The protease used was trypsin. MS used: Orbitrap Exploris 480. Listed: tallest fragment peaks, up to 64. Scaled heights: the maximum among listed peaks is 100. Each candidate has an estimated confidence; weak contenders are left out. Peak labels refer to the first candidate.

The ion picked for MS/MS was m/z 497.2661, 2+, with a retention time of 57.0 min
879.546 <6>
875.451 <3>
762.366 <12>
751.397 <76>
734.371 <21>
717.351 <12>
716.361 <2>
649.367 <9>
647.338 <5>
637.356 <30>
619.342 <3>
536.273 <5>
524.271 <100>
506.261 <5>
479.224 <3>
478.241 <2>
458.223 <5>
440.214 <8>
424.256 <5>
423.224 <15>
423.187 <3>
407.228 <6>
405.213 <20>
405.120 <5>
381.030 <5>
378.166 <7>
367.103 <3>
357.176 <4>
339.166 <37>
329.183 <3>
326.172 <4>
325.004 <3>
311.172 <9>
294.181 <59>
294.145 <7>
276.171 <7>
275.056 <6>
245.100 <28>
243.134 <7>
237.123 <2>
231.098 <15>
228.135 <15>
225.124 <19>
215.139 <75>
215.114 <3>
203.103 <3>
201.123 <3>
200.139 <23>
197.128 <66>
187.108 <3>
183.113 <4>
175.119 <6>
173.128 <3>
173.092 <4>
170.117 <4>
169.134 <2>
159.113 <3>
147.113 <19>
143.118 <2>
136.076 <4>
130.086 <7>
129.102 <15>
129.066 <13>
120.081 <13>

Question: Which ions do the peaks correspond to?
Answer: y1 +K at 147.113, y2 +F at 294.181, y3 +E at 423.224, y4 +T at 524.271, y5 +I at 637.356, y6 +N at 751.397, b2 +EI at 243.134, b3 +N at 357.176, y1-H2O at 129.102, y1-NH3 at 130.086, y2-H2O at 276.171, y3-H2O at 405.213, y4-H2O at 506.261, y5-H2O at 619.342, y6-NH3 at 734.371, b2-H2O at 225.124, b3-H2O at 339.166, a2 at 215.139, a3 at 329.183, int IN-CO at 200.139, int TE-CO at 203.103, int IN at 228.135, int TE at 231.098, int TEF at 378.166, int NITE at 458.223, immonium F at 120.081

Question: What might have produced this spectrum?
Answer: EINITEFK
Certainty: secure

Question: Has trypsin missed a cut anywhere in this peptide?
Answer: Missed cleavages: none.

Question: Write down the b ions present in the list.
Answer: b2 and b3.